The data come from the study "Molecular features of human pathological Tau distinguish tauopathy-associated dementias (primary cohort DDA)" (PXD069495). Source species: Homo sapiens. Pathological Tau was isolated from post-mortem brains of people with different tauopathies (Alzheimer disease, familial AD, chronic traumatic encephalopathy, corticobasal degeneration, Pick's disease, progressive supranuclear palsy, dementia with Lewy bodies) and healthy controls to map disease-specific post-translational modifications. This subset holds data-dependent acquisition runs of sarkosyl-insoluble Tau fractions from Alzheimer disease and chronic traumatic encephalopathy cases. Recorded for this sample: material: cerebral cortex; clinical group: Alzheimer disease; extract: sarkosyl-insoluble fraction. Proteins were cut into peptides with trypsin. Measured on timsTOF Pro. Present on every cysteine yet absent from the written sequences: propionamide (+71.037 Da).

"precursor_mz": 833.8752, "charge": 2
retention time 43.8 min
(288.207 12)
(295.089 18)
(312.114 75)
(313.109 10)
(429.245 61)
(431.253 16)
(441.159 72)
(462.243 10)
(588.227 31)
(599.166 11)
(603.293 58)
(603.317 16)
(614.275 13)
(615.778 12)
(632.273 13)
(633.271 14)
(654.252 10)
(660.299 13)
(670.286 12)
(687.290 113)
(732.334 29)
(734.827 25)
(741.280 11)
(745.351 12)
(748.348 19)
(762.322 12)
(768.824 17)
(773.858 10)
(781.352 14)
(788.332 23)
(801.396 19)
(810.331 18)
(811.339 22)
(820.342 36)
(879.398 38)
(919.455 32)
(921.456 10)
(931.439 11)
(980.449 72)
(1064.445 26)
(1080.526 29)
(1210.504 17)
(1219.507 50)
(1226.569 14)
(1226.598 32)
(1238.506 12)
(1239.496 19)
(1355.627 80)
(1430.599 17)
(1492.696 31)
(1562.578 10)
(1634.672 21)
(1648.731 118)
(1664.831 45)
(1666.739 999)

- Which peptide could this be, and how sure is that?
  CHEFVTFECPGAGK
Match probability: 0.99

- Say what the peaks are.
  y5 = 429.245 | y6 +C = 603.293 | y7 +E = 732.334 | y8 +F = 879.398 | y9 +T = 980.449 | y11 +FV = 1226.598 | y12 +E = 1355.627 | y13 +H = 1492.696 | b2 +CH = 312.114 | b3 +E = 441.159 | b4 +F = 588.227 | b5 +V = 687.290 | b6 +T = 788.332 | b8 +FE = 1064.445 | b9 +C = 1238.506 | a9 = 1210.504 | precursor = 1666.739

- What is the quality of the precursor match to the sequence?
  The m/z should be 833.8713 in theory, so the error is +4.7 ppm.